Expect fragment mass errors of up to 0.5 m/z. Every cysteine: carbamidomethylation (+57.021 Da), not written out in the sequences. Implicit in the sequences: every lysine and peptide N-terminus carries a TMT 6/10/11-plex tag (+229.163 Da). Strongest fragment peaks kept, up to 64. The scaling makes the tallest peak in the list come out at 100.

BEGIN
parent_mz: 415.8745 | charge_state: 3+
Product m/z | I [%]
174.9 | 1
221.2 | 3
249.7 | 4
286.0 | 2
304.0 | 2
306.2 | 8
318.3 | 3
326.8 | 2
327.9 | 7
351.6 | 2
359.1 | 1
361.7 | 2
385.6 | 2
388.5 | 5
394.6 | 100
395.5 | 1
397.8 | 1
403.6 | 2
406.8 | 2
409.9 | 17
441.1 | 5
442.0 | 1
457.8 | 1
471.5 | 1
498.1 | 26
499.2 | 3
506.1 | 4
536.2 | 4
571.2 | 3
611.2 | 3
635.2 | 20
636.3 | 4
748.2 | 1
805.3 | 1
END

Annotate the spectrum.
y2 304.0, y3 441.1, y3 2+ 221.2, y4 498.1, y4 2+ 249.7, y5 611.2, y5 2+ 306.2, b2 506.1, b3 635.2, b5 805.3, b7 2+ 536.2, y2-H2O 286.0, b5-H2O 2+ 394.6, parent-H2O 3+ 409.9, y3 iso1 442.0, y4 iso1 499.2, b3 iso1 636.3

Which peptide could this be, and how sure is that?
EM(ox)ELGHER 99%

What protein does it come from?
Methionine--tRNA ligase, cytoplasmic (MES1, P00958), residues 629 to 636.

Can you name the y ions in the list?
y2, y3, y4 and y5.